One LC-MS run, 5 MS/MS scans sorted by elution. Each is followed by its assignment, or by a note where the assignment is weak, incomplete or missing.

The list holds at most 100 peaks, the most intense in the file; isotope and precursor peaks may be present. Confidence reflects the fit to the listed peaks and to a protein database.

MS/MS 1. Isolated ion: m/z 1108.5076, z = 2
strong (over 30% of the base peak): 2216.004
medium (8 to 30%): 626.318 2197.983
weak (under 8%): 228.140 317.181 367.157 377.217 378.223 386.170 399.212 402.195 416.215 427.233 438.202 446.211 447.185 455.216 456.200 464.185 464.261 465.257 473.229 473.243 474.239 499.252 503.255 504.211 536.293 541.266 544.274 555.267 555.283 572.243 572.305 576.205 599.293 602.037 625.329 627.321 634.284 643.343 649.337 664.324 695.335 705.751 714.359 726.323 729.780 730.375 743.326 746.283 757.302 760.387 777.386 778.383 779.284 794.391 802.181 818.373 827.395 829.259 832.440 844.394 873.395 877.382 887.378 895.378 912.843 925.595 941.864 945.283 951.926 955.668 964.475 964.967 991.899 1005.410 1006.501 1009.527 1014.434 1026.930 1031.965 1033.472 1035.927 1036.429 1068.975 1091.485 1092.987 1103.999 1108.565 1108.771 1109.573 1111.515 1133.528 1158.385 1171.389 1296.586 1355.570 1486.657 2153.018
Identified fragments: 2216.004 is precursor | 626.318 is b7-17 | 572.305 is b6 | 649.337 is y6 | 627.321 is b7-17 isotope | 643.343 is b7 | 464.261 is y4 | 1006.501 is y9 | 555.283 is b6-17 | 455.216 is b5-18 | 1486.657 is y13 | 625.329 is b7-18 | 730.375 is b8 | 777.386 is y7 | 778.383 is y7 isotope | 844.394 is b9-17 | 473.229 is b5 | 402.195 is b4 | 377.217 is y3 | 1355.570 is y12
Peptide matches:
1. QVSSAVASMDSM(+15.99)TQQNASMVK (favoured, 70%)
2. QVSSAVASM(+15.99)DSMTQQNASMVK (outside chance, 20%)
The site of the modification is ambiguous.

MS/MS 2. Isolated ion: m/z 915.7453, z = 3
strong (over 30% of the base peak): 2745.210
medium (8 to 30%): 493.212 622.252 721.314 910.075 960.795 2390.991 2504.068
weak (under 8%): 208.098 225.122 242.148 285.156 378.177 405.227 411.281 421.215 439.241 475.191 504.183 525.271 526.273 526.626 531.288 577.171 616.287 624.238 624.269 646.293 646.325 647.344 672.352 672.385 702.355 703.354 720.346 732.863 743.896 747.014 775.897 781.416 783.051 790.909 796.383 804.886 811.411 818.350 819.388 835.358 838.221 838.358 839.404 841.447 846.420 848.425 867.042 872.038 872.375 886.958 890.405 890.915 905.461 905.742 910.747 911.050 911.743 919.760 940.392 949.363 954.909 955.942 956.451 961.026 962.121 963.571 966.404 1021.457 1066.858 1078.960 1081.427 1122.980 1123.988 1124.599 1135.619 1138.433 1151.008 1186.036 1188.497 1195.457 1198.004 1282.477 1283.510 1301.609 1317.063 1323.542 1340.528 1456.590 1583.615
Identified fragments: 2745.210 is precursor | 2504.068 is y23 | 2390.991 is y22 | 910.075 is precursor-17^3 | 622.252 is y5 | 721.314 is y6 | 493.212 is y4 | 378.177 is y3 | 242.148 is b2 | 525.271 is b9^2 | 475.191 is y4-18 | 818.350 is y7-17 | 835.358 is y7 | 1081.427 is y9 | 966.404 is y8 | 225.122 is b2-17 | 955.942 is b18^2 | 1138.433 is y10 | 1195.457 is y11 | 1282.477 is y12 | 646.325 is b11^2 | 949.363 is y8-17 | 1583.615 is y15 | 890.405 is b17^2 | 839.404 is b7 | 811.411 is a7 | 702.355 is b6
Peptide matches:
1. LQIM(+15.99)AEHPLLEDGSGGDMNVEDC(+57.02)AK (secure, 99%)
PTMs: oxidation on M4 and carbamidomethylation on C23
Error: +1.8 ppm
Order not shown by the fragments: L1-Q2, M4-E6, P8-L9, D12-G13, C23-K25

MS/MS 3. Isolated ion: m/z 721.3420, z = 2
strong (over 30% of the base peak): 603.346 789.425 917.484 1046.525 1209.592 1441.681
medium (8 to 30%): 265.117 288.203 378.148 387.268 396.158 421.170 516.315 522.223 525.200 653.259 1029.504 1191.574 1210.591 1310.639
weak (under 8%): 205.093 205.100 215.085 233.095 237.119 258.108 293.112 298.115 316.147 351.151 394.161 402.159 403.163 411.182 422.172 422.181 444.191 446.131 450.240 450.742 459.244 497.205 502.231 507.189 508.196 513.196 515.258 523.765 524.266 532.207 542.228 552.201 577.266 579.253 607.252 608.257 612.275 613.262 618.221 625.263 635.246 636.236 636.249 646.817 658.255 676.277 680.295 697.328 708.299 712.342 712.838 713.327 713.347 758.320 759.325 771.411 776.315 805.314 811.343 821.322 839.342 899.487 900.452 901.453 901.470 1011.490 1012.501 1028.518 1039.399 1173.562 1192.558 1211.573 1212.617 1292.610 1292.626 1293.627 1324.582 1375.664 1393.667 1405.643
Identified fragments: 789.425 is y6 | 603.346 is y5 | 917.484 is y7 | 1209.592 is y9 | 1046.525 is y8 | 1441.681 is precursor | 378.148 is b3-18 | 525.200 is b4 | 1310.639 is y10 | 516.315 is y4 | 1210.591 is y9 isotope | 653.259 is b5 | 1191.574 is y9-18 | 396.158 is b3 | 265.117 is internal TY | 387.268 is y3 | 288.203 is y2 | 421.170 is internal YEQ | 1029.504 is y8-17 | 233.095 is b2 | 293.112 is internal YE | 394.161 is internal TYE | 497.205 is a4 | 839.342 is b6 | 821.322 is b6-18 | 1292.626 is y10-18 | 1293.627 is y10-18 isotope | 459.244 is y7^2 | 712.838 is precursor-18^2 isotope | 507.189 is b4-18 | 900.452 is y7-17 | 811.343 is a6 | 1028.518 is y8-18 | 515.258 is y8-17^2 | 771.411 is y6-18 | 712.342 is precursor-18^2 | 635.246 is b5-18 | 625.263 is a5 | 403.163 is internal WSE | 901.453 is y7-17 isotope | 646.817 is y10-18^2 | 1192.558 is y9-17 | 422.172 is internal YEQ isotope | 450.240 is y7-18^2 | 450.742 is y7-18^2 isotope | 607.252 is internal YEQW | 636.249 is b5-18 isotope | 215.085 is b2-18 | 258.108 is internal EQ | 636.236 is b5-17 | 444.191 is internal EQW | 502.231 is internal WSEV | 508.196 is b4-18 isotope | 608.257 is internal YEQW isotope | 523.765 is y8^2 | 205.100 is a2
Peptide matches:
1. MTYEQWSEVIR (secure, 99%)
PTMs: none
Error: -0.9 ppm
Order not shown by the fragments: I10-R11

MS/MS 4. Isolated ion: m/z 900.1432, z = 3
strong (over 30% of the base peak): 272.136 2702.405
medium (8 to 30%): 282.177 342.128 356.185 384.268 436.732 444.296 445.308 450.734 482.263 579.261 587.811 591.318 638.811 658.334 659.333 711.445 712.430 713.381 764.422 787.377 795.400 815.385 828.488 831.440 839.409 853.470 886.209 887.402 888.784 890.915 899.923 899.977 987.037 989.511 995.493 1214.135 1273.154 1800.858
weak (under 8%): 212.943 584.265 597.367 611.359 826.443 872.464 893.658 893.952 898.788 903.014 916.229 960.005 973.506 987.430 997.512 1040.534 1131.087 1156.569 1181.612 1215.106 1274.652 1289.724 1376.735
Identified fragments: 272.136 is b2 | 450.734 is b8^2 | 1214.135 is y22^2 | 436.732 is y7^2 | 713.381 is b13^2 | 787.377 is b7 | 342.128 is internal PED | 658.334 is b6 | 591.318 is b11^2 | 444.296 is y3 | 872.464 is y7 | 1181.612 is b11 | 973.506 is y8 | 997.512 is b9
Peptide matches:
1. RDPAFAEIPALMLTAQTSPEDIRR (probable, 90%)
PTMs: none
Error: +6.3 ppm
Order not shown by the fragments: R1-D2, P3-A6, A10-L11, M12-L13, T14-Q16, S18-D21, I22-R24

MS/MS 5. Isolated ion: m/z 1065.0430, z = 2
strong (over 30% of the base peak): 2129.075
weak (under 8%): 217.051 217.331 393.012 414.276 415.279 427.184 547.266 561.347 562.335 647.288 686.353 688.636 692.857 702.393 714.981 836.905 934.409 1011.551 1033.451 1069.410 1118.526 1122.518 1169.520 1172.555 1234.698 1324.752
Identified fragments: 561.347 is y5 | 414.276 is y4 | 934.409 is b8 | 1118.526 is b10
Peptide matches:
1. FPEAETMQAIVDVHFPGIK (uncertain, 60%)
2. something unlisted (uncertain, 40%)

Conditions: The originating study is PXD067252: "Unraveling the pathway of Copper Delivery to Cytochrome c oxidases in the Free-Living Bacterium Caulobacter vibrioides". Derived from Caulobacter vibrioides NA1000. Experimental condition: strain: NA1000; material: whole cells. Proteins were cut into peptides with trypsin. Note that the instrument was timsTOF Pro.